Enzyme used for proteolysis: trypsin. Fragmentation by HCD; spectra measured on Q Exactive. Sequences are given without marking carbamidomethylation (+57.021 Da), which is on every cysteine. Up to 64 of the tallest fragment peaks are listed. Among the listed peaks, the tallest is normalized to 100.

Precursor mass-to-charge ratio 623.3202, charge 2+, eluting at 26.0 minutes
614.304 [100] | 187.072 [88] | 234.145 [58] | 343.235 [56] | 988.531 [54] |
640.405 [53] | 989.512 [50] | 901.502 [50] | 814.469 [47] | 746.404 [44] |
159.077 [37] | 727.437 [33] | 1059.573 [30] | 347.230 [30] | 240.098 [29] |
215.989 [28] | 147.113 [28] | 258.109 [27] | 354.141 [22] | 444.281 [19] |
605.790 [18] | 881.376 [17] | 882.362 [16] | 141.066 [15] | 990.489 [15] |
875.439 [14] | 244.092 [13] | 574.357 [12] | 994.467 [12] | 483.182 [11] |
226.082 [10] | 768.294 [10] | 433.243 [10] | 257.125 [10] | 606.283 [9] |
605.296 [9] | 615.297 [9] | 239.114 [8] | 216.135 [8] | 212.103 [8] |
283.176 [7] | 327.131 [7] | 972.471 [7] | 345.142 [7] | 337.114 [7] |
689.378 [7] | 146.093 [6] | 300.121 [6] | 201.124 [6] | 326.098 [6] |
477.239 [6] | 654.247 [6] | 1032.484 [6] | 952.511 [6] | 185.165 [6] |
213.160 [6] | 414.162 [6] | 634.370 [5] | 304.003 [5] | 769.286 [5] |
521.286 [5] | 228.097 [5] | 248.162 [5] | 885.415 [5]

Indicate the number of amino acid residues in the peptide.
Peptide length = 13 residues.

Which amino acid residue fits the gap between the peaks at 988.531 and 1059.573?
Observed difference: 71.042. Matching residue: alanine (A). Residue mass: 71.037.

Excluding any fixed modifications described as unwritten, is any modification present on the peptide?
No, nothing to report.

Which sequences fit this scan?
GEASSSSPVTPVK
Posterior probability: 99%
Other contenders: none found

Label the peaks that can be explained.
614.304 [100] none | 187.072 [88] b(2)+ | 234.145 [58] none | 343.235 [56] y(3)+ | 988.531 [54] y(10)+ |
640.405 [53] y(6)+ | 989.512 [50] none | 901.502 [50] y(9)+ | 814.469 [47] y(8)+ | 746.404 [44] none |
159.077 [37] a(2)+ | 727.437 [33] y(7)+ | 1059.573 [30] y(11)+ | 347.230 [30] none | 240.098 [29] b(3)-H2O+ |
215.989 [28] none | 147.113 [28] y(1)+ | 258.109 [27] b(3)+ | 354.141 [22] none | 444.281 [19] y(4)+ |
605.790 [18] none | 881.376 [17] none | 882.362 [16] none | 141.066 [15] none | 990.489 [15] none |
875.439 [14] none | 244.092 [13] none | 574.357 [12] none | 994.467 [12] none | 483.182 [11] none |
226.082 [10] none | 768.294 [10] none | 433.243 [10] none | 257.125 [10] none | 606.283 [9] none |
605.296 [9] none | 615.297 [9] none | 239.114 [8] none | 216.135 [8] none | 212.103 [8] none |
283.176 [7] none | 327.131 [7] b(4)-H2O+ | 972.471 [7] none | 345.142 [7] b(4)+ | 337.114 [7] none |
689.378 [7] none | 146.093 [6] none | 300.121 [6] none | 201.124 [6] int(VT) | 326.098 [6] none |
477.239 [6] none | 654.247 [6] none | 1032.484 [6] none | 952.511 [6] none | 185.165 [6] none |
213.160 [6] none | 414.162 [6] b(5)-H2O+ | 634.370 [5] none | 304.003 [5] none | 769.286 [5] none |
521.286 [5] y(11)-H2O++ | 228.097 [5] none | 248.162 [5] none | 885.415 [5] none

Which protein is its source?
Golgin A3 (GOLGA3, A0AAA9SFD3), residues 1376 to 1388.

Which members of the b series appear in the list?
b2, b3 and b4.

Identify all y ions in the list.
y1, y3, y4, y6, y7, y8, y9, y10 and y11.